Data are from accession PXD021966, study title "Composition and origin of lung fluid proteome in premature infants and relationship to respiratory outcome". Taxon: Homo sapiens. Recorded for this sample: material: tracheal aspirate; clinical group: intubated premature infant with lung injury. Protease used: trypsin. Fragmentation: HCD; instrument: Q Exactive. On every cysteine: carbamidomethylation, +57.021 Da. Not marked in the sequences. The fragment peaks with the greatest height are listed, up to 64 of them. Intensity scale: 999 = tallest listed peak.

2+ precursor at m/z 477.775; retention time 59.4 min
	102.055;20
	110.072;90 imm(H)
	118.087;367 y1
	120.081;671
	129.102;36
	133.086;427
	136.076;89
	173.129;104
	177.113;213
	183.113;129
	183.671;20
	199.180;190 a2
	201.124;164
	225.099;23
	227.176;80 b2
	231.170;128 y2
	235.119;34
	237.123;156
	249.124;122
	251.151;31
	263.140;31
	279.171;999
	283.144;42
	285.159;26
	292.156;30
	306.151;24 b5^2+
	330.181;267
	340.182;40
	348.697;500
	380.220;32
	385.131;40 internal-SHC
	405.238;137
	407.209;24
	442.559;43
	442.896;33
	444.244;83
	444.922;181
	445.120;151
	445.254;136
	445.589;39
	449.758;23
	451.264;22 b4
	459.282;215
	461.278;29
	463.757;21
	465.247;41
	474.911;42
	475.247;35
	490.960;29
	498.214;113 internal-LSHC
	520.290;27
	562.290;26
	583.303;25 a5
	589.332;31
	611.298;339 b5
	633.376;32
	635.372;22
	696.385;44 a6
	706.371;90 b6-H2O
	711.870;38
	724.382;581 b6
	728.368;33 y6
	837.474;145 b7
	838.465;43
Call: LLSHCLLV - fairly high
Molecular formula: C43H75N11O11S
Monoisotopic mass: 953.5368 Da
Intensity explained: 29%
Bond coverage: 5 of 7
Termini: one end was not made by the enzyme
Residues the ladder does not order: S3-H4